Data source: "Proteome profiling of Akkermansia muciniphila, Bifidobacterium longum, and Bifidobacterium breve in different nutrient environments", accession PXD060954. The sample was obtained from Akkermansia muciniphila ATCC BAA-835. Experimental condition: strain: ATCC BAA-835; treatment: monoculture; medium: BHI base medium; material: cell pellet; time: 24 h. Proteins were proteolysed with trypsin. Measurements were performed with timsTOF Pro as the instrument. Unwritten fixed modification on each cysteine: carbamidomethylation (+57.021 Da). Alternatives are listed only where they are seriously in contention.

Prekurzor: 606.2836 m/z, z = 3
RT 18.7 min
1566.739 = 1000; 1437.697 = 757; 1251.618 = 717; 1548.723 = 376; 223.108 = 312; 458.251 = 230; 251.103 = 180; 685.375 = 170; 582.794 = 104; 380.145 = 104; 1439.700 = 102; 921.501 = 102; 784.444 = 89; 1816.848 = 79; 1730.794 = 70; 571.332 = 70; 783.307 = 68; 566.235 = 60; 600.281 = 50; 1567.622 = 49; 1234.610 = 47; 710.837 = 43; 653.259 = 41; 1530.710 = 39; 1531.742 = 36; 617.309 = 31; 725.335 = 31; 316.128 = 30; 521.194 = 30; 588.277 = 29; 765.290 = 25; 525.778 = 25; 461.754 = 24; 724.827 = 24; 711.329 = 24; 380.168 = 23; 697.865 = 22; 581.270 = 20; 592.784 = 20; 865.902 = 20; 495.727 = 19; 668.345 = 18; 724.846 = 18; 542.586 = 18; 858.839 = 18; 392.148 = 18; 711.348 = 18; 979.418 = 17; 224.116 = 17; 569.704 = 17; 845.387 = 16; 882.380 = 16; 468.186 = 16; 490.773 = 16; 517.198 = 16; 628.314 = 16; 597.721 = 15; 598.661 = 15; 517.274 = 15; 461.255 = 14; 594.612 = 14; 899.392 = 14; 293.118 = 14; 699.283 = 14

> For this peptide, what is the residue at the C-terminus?
That is arginine (R).

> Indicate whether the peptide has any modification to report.
No modifications to list.

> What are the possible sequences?
SYEWSNEHVNLPWR [99%]

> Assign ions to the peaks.
458.251 -> y3, 571.332 -> y4, 685.375 -> y5, 784.444 -> y6, 921.501 -> y7, 461.255 -> y7(2+), 525.778 -> y8(2+), 582.794 -> y9(2+), 1251.618 -> y10, 1437.697 -> y11, 1566.739 -> y12, 251.103 -> b2, 380.145 -> b3, 653.259 -> b5, 517.198 -> b8(2+), 668.345 -> y5-NH3, 1234.610 -> y10-NH3, 617.309 -> y10-H2O(2+), 710.837 -> y11-NH3(2+), 1548.723 -> y12-H2O, 223.108 -> a2, 600.281 -> parent-H2O(3+), 316.128 -> internal EW, 468.186 -> internal SNEH

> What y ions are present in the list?
y3, y4, y5, y6, y7, y8, y9, y10, y11 and y12.

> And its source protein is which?
Tetratricopeptide TPR_2 repeat protein (Amuc_0025, B2UL83), residues 262 to 275.

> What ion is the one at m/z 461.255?
Ion y7(2+) is the peak at m/z 461.255: the last 7 residues (HVNLPWR), charge 2+.

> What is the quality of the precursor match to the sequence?
Taking 606.2849 as the calculated m/z, the error equals -2.2 ppm.